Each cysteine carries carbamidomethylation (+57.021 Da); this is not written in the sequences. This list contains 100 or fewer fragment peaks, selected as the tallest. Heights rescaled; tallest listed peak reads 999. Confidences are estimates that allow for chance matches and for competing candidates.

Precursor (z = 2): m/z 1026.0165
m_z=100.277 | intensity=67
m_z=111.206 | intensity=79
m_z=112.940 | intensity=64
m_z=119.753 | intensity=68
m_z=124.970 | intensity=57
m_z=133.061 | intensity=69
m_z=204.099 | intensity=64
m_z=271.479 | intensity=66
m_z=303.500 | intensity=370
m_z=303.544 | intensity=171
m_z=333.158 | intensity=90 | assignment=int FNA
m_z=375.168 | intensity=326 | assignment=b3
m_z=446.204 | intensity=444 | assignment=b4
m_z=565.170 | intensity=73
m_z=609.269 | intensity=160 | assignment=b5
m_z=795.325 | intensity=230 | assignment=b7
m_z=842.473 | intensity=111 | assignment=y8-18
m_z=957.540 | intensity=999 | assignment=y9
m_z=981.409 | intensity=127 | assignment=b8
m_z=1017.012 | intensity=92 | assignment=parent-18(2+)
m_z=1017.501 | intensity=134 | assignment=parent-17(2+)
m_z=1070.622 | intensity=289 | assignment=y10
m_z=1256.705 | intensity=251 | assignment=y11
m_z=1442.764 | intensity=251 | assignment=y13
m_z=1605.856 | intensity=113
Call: (+42.01)-AFNAYGEWLPADTLTAIR [40%]
Precursor neutral mass: 2050.018 Da

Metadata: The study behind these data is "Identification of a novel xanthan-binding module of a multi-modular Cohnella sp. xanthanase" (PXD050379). Source species: Cohnella sp. Proteins were subjected to digestion with trypsin. Which instrument and fragmentation? Q Exactive HF and HCD.